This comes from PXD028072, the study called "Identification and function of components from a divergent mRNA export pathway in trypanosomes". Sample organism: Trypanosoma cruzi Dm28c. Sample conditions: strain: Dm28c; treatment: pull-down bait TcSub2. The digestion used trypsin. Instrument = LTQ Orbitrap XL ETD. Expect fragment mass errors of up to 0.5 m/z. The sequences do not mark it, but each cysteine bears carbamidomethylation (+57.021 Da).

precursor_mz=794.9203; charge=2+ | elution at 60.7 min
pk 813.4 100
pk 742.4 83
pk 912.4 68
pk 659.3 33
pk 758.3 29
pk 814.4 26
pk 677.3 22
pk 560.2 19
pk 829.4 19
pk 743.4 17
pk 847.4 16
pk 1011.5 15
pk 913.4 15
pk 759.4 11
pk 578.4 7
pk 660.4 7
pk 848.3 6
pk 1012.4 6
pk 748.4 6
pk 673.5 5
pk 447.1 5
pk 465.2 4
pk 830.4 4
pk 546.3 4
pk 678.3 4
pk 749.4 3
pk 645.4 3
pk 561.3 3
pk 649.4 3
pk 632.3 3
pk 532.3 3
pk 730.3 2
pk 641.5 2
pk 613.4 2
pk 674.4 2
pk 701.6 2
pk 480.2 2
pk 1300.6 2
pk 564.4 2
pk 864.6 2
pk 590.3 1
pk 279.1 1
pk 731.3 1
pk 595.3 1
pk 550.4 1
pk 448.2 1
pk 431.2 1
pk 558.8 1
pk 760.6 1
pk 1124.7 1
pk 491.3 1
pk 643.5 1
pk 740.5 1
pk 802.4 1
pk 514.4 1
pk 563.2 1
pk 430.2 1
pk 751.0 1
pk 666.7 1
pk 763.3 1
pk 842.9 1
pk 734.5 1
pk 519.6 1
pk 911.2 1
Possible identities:
1. SVYDLVVAPVDAAGGR | confident, 99%
Modifications: none | Monoisotopic mass: 1587.8257 Da | Mass error: +0.2 ppm | Explained intensity: 89% | Cleavages seen: 9 of 15 | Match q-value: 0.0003 | Taxon: Trypanosoma cruzi
Assignments:
pk 813.4 100 "y9"
pk 742.4 83 "y8"
pk 912.4 68 "y10"
pk 659.3 33 "b6-H2O"
pk 758.3 29 "b7-H2O"
pk 814.4 26 "y9 isotope"
pk 677.3 22 "b6"
pk 560.2 19 "b5-H2O"
pk 829.4 19 "b8-H2O"
pk 743.4 17 "y8 isotope"
pk 847.4 16 "b8"
pk 1011.5 15 "y11"
pk 913.4 15 "y10 isotope"
pk 759.4 11 "b7-H2O isotope"
pk 578.4 7 "b5"
pk 660.4 7 "b6-H2O isotope"
pk 848.3 6 "b8 isotope"
pk 1012.4 6 "y11 isotope"
pk 748.4 6 "a7"
pk 673.5 5 "none"
pk 447.1 5 "b4-H2O"
pk 465.2 4 "b4"
pk 830.4 4 "none"
pk 546.3 4 "y6"
pk 678.3 4 "b6 isotope"
pk 749.4 3 "none"
pk 645.4 3 "y7"
pk 561.3 3 "none"
pk 649.4 3 "a6"
pk 632.3 3 "none"
pk 532.3 3 "none"
pk 730.3 2 "none"
pk 641.5 2 "none"
pk 613.4 2 "none"
pk 674.4 2 "none"
pk 701.6 2 "none"
pk 480.2 2 "none"
pk 1300.6 2 "b13"
pk 564.4 2 "none"
pk 864.6 2 "none"
pk 590.3 1 "none"
pk 279.1 1 "none"
pk 731.3 1 "none"
pk 595.3 1 "none"
pk 550.4 1 "none"
pk 448.2 1 "b4-H2O isotope"
pk 431.2 1 "y5"
pk 558.8 1 "none"
pk 760.6 1 "none"
pk 1124.7 1 "none"
pk 491.3 1 "none"
pk 643.5 1 "none"
pk 740.5 1 "none"
pk 802.4 1 "none"
pk 514.4 1 "none"
pk 563.2 1 "none"
pk 430.2 1 "none"
pk 751.0 1 "none"
pk 666.7 1 "none"
pk 763.3 1 "none"
pk 842.9 1 "none"
pk 734.5 1 "none"
pk 519.6 1 "none"
pk 911.2 1 "none"